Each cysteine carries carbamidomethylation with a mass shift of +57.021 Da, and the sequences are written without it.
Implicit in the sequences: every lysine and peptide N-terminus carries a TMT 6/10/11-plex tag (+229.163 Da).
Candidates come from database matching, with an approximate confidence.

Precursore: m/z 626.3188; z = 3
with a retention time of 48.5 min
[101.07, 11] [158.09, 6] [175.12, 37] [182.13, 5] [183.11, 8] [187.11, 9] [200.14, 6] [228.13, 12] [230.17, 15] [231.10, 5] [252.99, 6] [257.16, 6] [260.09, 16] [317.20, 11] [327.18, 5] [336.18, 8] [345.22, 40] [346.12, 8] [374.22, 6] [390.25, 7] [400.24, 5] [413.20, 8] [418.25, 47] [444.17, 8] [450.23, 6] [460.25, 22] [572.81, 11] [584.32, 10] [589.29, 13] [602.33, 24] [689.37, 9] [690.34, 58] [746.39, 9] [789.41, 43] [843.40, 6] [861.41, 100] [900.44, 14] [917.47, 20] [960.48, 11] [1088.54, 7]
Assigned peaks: 175.12 y1, 345.22 y3, 460.25 y4, 589.29 y5, 690.34 y6, 789.41 y7, 917.47 y8, 317.20 b1, 418.25 b2, 602.33 b4, 689.37 b5, 746.39 b6, 861.41 b7, 960.48 b8, 1088.54 b9, 158.09 y1-NH3, 257.16 y2-NH3, 900.44 y8-NH3, 450.23 y8-H2O++, 400.24 b2-H2O, 584.32 b4-H2O, 843.40 b7-H2O, 390.25 a2, 200.14 int. VQ-CO, 228.13 int. VQ, 231.10 int. TE, 260.09 int. SGD, 346.12 int. TED, 444.17 int. PSSGD, 101.07 Imm-Q, 230.17 whole tag
Potential peptides:
1. STPSSGDVQVTEDAVR (confidence 0.99)
Mods: only the fixed ones | Formula: C74[13C]4H130N21[15N]O31 | Calculated monoisotopic mass: 1875.9377 Da | Precursor mass error: -1.7 ppm | Cleavages seen: 13 of 15 | Taxon: Mus musculus | Order not fixed by the main ion series: P3-S4, A14-V15

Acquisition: This one is from Mus musculus. Sample details: material: CD4+ T cell blasts; extract: streptavidin affinity purification; mixed: p110δ-AviTag vs control pull-down, unstimulated vs TCR-stimulated. Digestion: trypsin. MS/MS on Q Exactive Plus, fragmentation by HCD.